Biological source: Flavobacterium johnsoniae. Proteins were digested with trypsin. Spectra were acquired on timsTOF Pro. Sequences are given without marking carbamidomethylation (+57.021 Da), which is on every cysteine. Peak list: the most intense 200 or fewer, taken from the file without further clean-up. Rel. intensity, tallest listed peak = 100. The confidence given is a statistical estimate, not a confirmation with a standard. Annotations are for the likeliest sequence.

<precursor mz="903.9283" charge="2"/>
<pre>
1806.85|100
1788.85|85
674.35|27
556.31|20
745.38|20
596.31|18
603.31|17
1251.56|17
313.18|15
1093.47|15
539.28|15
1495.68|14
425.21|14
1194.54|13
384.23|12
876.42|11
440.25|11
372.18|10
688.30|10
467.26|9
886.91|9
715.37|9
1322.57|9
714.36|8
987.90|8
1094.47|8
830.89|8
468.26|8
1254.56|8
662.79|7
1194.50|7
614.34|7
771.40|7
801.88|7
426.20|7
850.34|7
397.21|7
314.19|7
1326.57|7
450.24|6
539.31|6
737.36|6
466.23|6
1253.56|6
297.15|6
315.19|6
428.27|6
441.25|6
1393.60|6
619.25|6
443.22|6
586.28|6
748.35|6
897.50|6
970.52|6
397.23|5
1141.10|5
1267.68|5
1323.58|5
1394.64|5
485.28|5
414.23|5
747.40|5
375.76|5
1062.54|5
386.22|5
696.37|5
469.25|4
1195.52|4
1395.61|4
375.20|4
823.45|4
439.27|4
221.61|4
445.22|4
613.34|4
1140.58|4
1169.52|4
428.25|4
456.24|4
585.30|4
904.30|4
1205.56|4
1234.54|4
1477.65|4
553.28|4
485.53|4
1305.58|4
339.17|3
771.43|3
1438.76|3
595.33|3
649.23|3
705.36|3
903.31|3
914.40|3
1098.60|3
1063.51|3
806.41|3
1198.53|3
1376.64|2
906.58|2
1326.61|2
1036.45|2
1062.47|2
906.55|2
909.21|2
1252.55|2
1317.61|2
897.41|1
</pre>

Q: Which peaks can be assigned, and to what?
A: 375.20 -> y3, 603.31 -> y5, 674.35 -> y6, 745.38 -> y7, 876.42 -> y8, 1036.45 -> y9, 1093.47 -> y10, 1194.54 -> y11, 1251.56 -> y12, 1322.57 -> y13, 1393.60 -> y14, 313.18 -> b3, 414.23 -> b4, 485.28 -> b5, 556.31 -> b6, 613.34 -> b7, 771.40 -> b9, 1062.47 -> b11, 1317.61 -> b14, 585.30 -> y5-H2O, 586.28 -> y5-NH3, 1234.54 -> y12-NH3, 1305.58 -> y13-NH3, 688.30 -> y14-H2O^2, 1477.65 -> y15-NH3, 830.89 -> y17-H2O^2, 397.21 -> b4-NH3, 467.26 -> b5-H2O, 539.28 -> b6-NH3, 595.33 -> b7-H2O, 596.31 -> b7-NH3, 696.37 -> b8-H2O, 914.40 -> b10-NH3, 1806.85 -> precursor, 1094.47 -> y10 iso1, 1323.58 -> y13 iso1

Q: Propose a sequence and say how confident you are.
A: QAITAAGTGCMAALDAER - firm

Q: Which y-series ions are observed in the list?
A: y3, y5, y6, y7, y8, y9, y10, y11, y12, y13 and y14.